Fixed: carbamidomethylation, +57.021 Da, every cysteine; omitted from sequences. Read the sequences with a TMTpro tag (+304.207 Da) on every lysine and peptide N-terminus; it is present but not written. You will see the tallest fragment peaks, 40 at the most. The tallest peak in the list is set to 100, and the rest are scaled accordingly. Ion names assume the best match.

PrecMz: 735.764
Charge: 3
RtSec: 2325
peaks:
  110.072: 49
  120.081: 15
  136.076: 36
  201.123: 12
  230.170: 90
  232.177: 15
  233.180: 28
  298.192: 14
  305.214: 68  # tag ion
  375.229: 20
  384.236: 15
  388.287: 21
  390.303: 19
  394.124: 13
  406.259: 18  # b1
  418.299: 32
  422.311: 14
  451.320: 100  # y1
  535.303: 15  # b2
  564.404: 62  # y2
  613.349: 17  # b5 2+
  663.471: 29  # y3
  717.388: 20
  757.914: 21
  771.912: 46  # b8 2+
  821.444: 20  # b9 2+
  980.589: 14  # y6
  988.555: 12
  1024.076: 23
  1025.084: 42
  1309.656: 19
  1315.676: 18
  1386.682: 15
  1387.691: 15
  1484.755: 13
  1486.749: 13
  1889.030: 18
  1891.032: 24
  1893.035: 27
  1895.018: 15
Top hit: TEKEESTEVLK [secure]
Chemical formula: C78[13C]21H168N16[15N]6O32 | Calculated mass: 2204.2722 Da | Bonds covered: 6 of 10 | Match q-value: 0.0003 | From protein: Calpastatin (CAST, P20810) | Residues: 251-261 | Species: Homo sapiens | Precursor neutral mass: 2204.270 Da

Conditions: The sample analysed here came from Homo sapiens. Sample details: strain: HEK293; material: cells; fraction: 8. The digesting enzyme was trypsin. Which instrument and fragmentation? Q Exactive and HCD.